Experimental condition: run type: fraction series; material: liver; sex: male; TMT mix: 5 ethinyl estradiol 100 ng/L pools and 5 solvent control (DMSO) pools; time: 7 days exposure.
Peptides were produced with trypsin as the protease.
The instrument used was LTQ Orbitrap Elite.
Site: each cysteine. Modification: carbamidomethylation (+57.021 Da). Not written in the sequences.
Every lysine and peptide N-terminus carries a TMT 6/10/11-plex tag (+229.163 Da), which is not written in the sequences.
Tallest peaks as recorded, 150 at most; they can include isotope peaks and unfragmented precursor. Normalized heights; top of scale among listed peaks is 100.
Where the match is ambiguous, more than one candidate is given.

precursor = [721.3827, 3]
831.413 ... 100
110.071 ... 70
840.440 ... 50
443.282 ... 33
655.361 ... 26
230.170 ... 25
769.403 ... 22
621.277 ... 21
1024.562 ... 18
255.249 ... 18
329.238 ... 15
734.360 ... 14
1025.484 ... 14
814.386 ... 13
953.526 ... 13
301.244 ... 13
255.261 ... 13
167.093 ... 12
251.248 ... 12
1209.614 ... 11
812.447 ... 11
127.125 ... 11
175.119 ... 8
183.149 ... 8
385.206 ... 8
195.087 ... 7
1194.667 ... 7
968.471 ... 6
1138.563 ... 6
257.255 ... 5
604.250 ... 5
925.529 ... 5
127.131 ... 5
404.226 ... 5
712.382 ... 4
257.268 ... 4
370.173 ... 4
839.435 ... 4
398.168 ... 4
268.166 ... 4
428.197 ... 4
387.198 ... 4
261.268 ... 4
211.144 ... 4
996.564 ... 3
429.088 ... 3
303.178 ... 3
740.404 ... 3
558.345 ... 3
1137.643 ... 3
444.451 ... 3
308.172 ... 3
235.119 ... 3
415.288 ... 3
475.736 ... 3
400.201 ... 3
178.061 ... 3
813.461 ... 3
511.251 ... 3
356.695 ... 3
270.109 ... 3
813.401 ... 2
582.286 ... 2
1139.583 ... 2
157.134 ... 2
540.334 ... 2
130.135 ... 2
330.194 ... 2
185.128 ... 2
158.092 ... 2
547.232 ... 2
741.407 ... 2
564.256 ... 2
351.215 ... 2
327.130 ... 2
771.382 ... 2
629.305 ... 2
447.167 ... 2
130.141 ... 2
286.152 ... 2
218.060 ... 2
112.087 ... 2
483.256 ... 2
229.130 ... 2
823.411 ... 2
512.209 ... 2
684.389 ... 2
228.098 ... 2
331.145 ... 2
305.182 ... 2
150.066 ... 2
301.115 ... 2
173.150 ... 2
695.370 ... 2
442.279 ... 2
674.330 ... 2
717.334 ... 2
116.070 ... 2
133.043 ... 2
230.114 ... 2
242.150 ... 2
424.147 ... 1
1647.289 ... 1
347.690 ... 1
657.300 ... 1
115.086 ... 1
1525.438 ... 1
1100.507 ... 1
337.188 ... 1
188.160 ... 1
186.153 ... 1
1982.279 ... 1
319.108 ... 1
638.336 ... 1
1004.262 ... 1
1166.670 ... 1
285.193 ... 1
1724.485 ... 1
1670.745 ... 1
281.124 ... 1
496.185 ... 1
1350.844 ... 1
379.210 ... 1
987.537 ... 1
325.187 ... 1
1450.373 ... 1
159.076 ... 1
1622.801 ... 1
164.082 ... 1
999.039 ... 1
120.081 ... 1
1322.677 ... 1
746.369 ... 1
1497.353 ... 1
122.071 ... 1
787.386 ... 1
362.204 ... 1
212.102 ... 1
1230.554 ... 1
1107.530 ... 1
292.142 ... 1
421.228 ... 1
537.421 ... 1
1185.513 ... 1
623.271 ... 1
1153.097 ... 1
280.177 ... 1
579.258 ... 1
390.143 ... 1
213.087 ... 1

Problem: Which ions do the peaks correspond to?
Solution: 175.119 is y1 +R, 303.178 is y3 +GA, 404.226 is y4 +T, 564.256 is y5 +C, 621.277 is y6 +G, 734.360 is y7 +L, 831.413 is y8 +P, 968.471 is y9 +H, 1209.614 is y12 +ALG, 1622.801 is y17, 329.238 is b1 +V, 443.282 is b2 +N, 540.334 is b3 +P, 655.361 is b4 +N[+0.9840], 712.382 is b5 +G, 769.403 is b6 +G, 840.440 is b7 +A, 953.526 is b8 +I, 1024.562 is b9 +A, 1137.643 is b10 +L, 1194.667 is b11 +G, 158.092 is y1-NH3, 229.130 is y2-NH3, 286.152 is y3-NH3, 387.198 is y4-NH3, 547.232 is y5-NH3, 604.250 is y6-NH3, 717.334 is y7-NH3, 813.401 is y8-H2O, 814.386 is y8-NH3, 475.736 is y9-H2O(2+), 638.336 is b4-NH3, 823.411 is b7-NH3, 301.244 is a1, 415.288 is a2, 684.389 is a5, 741.407 is a6, 812.447 is a7, 925.529 is a8, 996.564 is a9, 1166.670 is a11, 157.134 is internal AI-CO, 159.076 is internal TG, 167.093 is internal GH-CO, 183.149 is internal PL-CO, 185.128 is internal AI, 195.087 is internal GH, 211.144 is internal PL, 212.102 is internal NP, 213.087 is internal PN[+0.9840], 218.060 is internal GC, 230.114 is internal TGA, 235.119 is internal HP, 242.150 is internal GAI, 268.166 is internal PLG, 270.109 is internal PN[+0.9840]G, 292.142 is internal GHP, 301.115 is internal N[+0.9840]GGA, 308.172 is internal LGH, 319.108 is internal GCT, 327.130 is internal NPN[+0.9840], 331.145 is internal LGC, 379.210 is internal ALGH, 390.143 is internal CTGA, 398.168 is internal PN[+0.9840]GGA, 428.197 is internal PLGC, 511.251 is internal PN[+0.9840]GGAI, 110.071 is imm H, 112.087 is imm R-NH3, 133.043 is imm C(cam), 230.170 is whole tag, 127.125 is reporter ion, 127.131 is reporter ion, 130.135 is reporter ion, 130.141 is reporter ion

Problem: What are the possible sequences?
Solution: VNPN[+0.9840]GGAIALGHPLGCTGAR (99%)

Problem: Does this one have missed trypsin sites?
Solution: There are none.

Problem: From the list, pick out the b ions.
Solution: b1, b2, b3, b4, b5, b6, b7, b8, b9, b10 and b11.

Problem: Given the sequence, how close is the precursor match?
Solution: The m/z should be 721.3828 in theory, so the error is -0.1 ppm.

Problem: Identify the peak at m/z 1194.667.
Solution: Peak m/z 1194.667 -> b11: the first 11 residues (VNPNGGAIALG), charge 1+.